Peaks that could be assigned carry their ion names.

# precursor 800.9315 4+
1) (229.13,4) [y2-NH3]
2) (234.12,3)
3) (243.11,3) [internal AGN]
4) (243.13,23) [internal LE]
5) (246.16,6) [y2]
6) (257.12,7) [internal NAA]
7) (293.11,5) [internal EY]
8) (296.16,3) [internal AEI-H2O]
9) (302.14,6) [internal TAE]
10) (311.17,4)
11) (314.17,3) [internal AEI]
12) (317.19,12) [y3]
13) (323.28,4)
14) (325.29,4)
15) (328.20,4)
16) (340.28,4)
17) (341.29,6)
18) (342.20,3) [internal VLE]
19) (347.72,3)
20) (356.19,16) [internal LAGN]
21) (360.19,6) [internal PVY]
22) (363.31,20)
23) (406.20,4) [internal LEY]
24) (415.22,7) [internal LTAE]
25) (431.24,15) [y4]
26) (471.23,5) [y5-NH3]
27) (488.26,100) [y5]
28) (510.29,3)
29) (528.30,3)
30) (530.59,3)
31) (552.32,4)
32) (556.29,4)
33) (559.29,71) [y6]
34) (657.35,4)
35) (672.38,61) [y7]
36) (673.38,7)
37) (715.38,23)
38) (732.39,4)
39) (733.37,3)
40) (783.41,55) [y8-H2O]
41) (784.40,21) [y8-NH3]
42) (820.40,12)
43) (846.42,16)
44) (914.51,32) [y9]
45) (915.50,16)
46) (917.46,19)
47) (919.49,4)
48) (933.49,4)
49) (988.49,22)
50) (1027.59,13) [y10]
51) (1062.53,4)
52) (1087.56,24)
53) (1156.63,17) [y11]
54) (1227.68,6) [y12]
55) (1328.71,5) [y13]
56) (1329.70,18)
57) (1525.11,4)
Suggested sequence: ERVGAGAPVYLAAVLEYLTAEILELAGNAAR - 90%
Chemical formula: C144H234N38O44
Calculated mass: 3199.7241 Da
Intensity explained: 67%
Bond coverage: 11 of 30
Neutral mass: 3199.697 Da

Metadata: Species sampled: Homo sapiens. Conditions of this sample: material: cell line; strain: JHOS2. Tandem mass spectra were obtained by HCD.